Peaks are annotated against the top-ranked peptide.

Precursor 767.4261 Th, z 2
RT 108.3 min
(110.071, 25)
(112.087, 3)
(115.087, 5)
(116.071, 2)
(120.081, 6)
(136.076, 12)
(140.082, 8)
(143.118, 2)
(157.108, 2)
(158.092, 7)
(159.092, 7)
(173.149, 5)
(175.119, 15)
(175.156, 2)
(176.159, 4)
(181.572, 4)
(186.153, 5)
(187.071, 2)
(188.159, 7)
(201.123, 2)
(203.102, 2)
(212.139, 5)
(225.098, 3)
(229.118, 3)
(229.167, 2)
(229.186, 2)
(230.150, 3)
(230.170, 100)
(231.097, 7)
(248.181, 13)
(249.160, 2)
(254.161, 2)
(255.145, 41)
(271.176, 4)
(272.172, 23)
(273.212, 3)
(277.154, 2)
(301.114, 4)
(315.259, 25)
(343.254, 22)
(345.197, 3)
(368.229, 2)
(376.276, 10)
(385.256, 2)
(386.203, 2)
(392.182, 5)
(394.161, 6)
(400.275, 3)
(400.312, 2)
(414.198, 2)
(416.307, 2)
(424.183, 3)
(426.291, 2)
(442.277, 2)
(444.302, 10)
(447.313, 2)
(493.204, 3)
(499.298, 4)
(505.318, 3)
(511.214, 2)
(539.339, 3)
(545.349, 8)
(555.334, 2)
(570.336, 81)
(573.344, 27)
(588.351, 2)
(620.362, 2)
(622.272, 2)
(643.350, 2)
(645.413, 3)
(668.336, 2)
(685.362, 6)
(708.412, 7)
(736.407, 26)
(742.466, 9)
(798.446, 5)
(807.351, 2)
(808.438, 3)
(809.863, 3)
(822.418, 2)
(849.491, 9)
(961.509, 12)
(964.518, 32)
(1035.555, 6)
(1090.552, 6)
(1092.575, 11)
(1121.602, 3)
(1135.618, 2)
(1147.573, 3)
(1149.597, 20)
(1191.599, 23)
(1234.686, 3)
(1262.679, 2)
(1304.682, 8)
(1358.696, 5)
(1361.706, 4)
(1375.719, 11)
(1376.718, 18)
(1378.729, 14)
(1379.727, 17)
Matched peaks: 112.087 immonium R-NH3; 136.076 immonium Y; 157.108 y1-H2O; 158.092 y1-NH3; 175.119 y1; 187.071 internal DA; 201.123 internal LD-CO; 203.102 internal TQ[+0.9840]-CO; 229.118 internal LD; 230.170 cleaved tag; 231.097 internal TQ[+0.9840]; 254.161 y2-H2O; 255.145 y2-NH3; 272.172 y2; 277.154 y6-NH3^2; 301.114 internal DAGG; 315.259 a1; 343.254 b1; 368.229 y3-NH3; 385.256 y3; 392.182 internal YLD; 394.161 internal TQ[+0.9840]Y; 416.307 a2; 426.291 b2-H2O; 442.277 y4; 444.302 b2; 499.298 y5; 545.349 a3; 555.334 b3-H2O; 570.336 y6; 573.344 b3; 668.336 y7-NH3; 685.362 y7; 708.412 a4; 736.407 b4; 798.446 y8; 849.491 b5; 961.509 y9; 964.518 b6; 1035.555 b7; 1090.552 y10; 1092.575 b8; 1121.602 a9; 1149.597 b9; 1191.599 y11; 1234.686 a10; 1262.679 b10
Candidate peptides:
1. [+229.1629]-ITQ[+0.9840]YLDAGGIPR, firm, 99%
Monoisotopic mass: 1532.8401 Da
Cleavages seen: 11 of 11
Protein match: Calcium/calmodulin-dependent protein kinase type II subunit alpha (Camk2a, P11798)
Protein's organism: Mus musculus
Neutral mass: 1532.838 Da
Stretches of unproven order: none

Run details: The sample derives from Mus musculus. Cleaved with trypsin. Run on Orbitrap Eclipse, fragmented with HCD.